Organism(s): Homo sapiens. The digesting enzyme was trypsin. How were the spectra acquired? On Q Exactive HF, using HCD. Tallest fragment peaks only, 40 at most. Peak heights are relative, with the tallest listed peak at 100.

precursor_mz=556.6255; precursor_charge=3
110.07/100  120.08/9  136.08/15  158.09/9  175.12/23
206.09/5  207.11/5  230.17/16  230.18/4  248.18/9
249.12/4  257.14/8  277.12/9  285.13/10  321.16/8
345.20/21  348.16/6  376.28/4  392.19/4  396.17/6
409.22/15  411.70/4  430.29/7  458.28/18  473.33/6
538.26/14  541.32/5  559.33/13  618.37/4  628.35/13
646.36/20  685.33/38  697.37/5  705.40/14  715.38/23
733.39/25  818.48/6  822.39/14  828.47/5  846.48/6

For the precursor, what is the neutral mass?
1666.855 Da; that is (m/z − 1.00728) times 3.

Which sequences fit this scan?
{"(tmt)-DITSSIHFEAYR": "99%"}

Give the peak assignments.
175.12 = y1 +R, 409.22 = y3 +AY, 538.26 = y4 +E, 685.33 = y5 +F, 822.39 = y6 +H, 411.70 = y6^2, 345.20 = b1 +(tmt)-D, 458.28 = b2 +I, 559.33 = b3 +T, 646.36 = b4 +S, 733.39 = b5 +S, 846.48 = b6 +I, 158.09 = y1-17, 321.16 = y2-17, 392.19 = y3-17, 541.32 = b3-18, 628.35 = b4-18, 715.38 = b5-18, 828.47 = b6-18, 430.29 = a2, 618.37 = a4, 705.40 = a5, 818.48 = a6, 249.12 = internal FE-28, 257.14 = internal HF-28, 277.12 = internal FE, 285.13 = internal HF, 348.16 = internal FEA, 110.07 = imm(H), 120.08 = imm(F), 136.08 = imm(Y), 230.17 = tag ion

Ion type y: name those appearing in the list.
y1, y3, y4, y5 and y6.